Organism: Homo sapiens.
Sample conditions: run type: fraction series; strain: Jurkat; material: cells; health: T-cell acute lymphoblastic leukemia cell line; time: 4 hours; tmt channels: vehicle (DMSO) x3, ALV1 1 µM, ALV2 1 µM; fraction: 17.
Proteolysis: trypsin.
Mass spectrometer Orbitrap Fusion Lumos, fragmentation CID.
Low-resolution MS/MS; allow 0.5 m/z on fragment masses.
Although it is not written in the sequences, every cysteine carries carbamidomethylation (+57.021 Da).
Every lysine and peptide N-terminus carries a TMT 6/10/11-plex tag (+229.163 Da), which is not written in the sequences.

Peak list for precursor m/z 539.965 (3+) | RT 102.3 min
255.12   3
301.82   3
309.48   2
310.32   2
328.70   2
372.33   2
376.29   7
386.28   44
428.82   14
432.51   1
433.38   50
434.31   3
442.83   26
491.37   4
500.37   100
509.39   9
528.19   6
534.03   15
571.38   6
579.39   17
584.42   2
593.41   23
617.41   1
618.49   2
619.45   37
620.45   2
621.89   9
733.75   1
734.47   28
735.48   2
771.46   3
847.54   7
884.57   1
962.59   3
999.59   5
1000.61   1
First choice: AAHFDIDWGK
Probability: 99%
Monoisotopic mass: 1616.8717 Da
Intensity explained: 87%
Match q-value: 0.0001
Precursor neutral mass: 1616.873 Da
Order not shown by the fragments: A1-A2
Ion assignments: b7(2+) (500.37), y2 (433.38), b5(2+) (386.28), y3 (619.45), y4 (734.47), b6(2+) (442.83), b8(2+) (593.41), prec-H2O(3+) (534.03), b9(2+) (621.89), b3 (509.39), y5 (847.54), y1 (376.29), b7 (999.59), y6 (962.59), b5 (771.46), y2 iso1 (434.31), b3(2+) (255.12), b4(2+) (328.70), y4 iso1 (735.48), y3 iso1 (620.45), y3(2+) (310.32), b2 (372.33), b6 (884.57), b7 iso1 (1000.61)